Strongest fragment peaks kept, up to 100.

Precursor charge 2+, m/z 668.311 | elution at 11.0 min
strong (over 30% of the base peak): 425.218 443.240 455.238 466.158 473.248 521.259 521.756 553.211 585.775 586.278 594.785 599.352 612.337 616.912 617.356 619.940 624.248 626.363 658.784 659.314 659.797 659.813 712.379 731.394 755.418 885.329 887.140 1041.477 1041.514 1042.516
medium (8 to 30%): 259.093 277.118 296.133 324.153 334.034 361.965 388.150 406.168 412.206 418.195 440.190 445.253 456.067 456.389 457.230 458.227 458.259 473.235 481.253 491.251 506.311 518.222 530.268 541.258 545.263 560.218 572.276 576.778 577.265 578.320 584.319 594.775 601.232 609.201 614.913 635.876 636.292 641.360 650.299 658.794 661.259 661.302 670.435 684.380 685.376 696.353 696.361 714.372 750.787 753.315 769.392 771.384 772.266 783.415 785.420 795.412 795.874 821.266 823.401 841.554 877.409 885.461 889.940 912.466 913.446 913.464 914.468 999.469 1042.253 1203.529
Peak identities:
553.21,y4
624.25,y5
584.32,b5
712.38,b6
783.42,b7
912.47,b8
1041.51,b9
521.26,b9(2+)
585.78,b10(2+)
277.12,y2-H2O
406.17,y3-H2O
576.78,b10-H2O(2+)
577.27,b10-NH3(2+)
684.38,a6
755.42,a7
659.31,p-H2O(2+)
659.80,p-NH3(2+)
521.76,b9(2+) isotope
659.81,p-H2O(2+) isotope
913.46,b8 isotope
914.47,b8 2nd isotope
Leading candidate: (-17.03)-QTRSKQAEEEF
Certainty: firm, 99%
Modified residues: cyclisation to pyroglutamate on the N-terminus
Formula: C56H86N16O22
Calculated monoisotopic mass: 1334.6103 Da
Share of listed intensity explained: 27%
Backbone bonds with an ion: 6 of 10
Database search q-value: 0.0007
Stretches of unproven order: Q1-K5

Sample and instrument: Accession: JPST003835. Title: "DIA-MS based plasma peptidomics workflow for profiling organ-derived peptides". Sample from Mus musculus. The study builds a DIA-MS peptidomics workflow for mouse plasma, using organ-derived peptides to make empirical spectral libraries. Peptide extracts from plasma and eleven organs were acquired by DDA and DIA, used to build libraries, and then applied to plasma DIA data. Sample details: material: liver; extract: endogenous peptide extract. Measurement was carried out with no protease digestion. Run on timsTOF HT.